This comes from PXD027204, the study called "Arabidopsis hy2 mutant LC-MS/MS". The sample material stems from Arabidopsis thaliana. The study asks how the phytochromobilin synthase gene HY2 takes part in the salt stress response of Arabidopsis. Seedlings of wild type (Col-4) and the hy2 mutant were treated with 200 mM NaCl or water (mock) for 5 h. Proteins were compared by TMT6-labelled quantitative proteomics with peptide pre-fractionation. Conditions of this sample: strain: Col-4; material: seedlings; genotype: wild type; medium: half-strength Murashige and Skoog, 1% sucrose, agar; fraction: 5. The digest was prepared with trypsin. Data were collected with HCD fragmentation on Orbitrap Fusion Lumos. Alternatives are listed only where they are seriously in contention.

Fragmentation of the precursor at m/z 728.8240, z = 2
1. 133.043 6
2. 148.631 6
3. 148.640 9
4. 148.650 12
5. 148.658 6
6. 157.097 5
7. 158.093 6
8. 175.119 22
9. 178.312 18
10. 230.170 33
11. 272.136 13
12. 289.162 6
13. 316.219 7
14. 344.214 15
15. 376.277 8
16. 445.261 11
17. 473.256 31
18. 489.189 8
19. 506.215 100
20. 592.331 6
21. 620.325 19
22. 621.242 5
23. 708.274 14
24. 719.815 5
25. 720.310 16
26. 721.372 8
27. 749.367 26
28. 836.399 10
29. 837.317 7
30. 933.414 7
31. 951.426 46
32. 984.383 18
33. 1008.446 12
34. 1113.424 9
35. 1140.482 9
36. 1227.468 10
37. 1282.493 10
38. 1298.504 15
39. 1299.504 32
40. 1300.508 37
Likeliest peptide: (+229.16)-NEFESDGC(+57.02)NR
Confidence in the match: confident, 99%
Other possibilities: none close
Modified residues: a TMT 6/10/11-plex tag on the N-terminus and carbamidomethylation on C8
Formula: C55[13C]4H90N17[15N]O23S
Precursor error: +5.7 ppm
Backbone bonds with an ion: 9 of 9
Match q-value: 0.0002
Observed mass: 1455.633 Da
Order not shown by the fragments: none
Fragment matches: 133.04 (imm C(cam)), 158.09 (y1-NH3), 175.12 (y1), 230.17 (tag ion), 272.14 (y2-NH3), 289.16 (y2), 316.22 (a1), 344.21 (b1), 445.26 (a2), 473.26 (b2), 489.19 (y4-NH3), 506.22 (y4), 592.33 (a3), 620.33 (b3), 621.24 (y5), 708.27 (y6), 719.82 (precursor-H2O²⁺), 720.31 (precursor-NH3²⁺), 721.37 (a4), 749.37 (b4), 836.40 (b5), 837.32 (y7), 933.41 (b6-H2O), 951.43 (b6), 984.38 (y8), 1008.45 (b7), 1113.42 (y9)